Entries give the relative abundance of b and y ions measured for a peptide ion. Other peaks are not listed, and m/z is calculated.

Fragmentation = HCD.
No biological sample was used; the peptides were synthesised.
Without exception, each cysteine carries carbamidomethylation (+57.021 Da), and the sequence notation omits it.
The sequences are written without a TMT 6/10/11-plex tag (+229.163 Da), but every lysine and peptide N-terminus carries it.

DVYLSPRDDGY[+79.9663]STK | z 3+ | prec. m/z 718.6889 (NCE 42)
(345.197 10000) = b1
(376.276 3701) = y1
(444.266 5801) = b2
(477.323 1899) = y2
(530.803 1200) = b7 2+
(564.355 2700) = y3
(588.317 1801) = b8 2+
(607.329 7500) = b3
(645.830 3701) = b9 2+
(674.311 900) = y9 2+
(717.827 300) = y10 2+
(720.413 3899) = b4
(807.445 2800) = b5
(855.901 200) = y12 2+
(864.407 2500) = y5
(905.435 600) = y13 2+
(979.434 800) = y6
(1094.460 600) = y7
(1290.653 200) = b9

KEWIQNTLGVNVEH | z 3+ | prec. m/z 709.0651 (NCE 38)
(156.077 10000) = y1
(285.119 1200) = y2
(294.218 200) = b1 2+
(358.739 2100) = b2 2+
(384.188 300) = y3
(451.779 1899) = b3 2+
(498.231 400) = y4
(508.321 1500) = b4 2+
(572.350 2300) = b5 2+
(587.428 400) = b1
(629.371 2900) = b6 2+
(654.321 200) = y6
(679.895 3201) = b7 2+
(716.471 600) = b2
(736.437 1100) = b8 2+
(764.948 3401) = b9 2+
(814.482 500) = b10 2+
(871.504 500) = b11 2+
(902.550 500) = b3
(1015.634 400) = b4
(1143.693 300) = b5
(1257.736 200) = b6

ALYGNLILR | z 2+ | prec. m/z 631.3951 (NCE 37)
(175.119 10000) = y1
(288.203 1100) = y2
(301.207 3401) = b1
(414.291 3301) = b2
(514.371 1000) = y4
(577.355 1200) = b3
(634.376 1000) = b4
(685.436 1801) = y6
(748.419 8599) = b5
(848.499 4099) = y7
(861.503 9302) = b6
(961.583 3701) = y8
(974.587 3701) = b7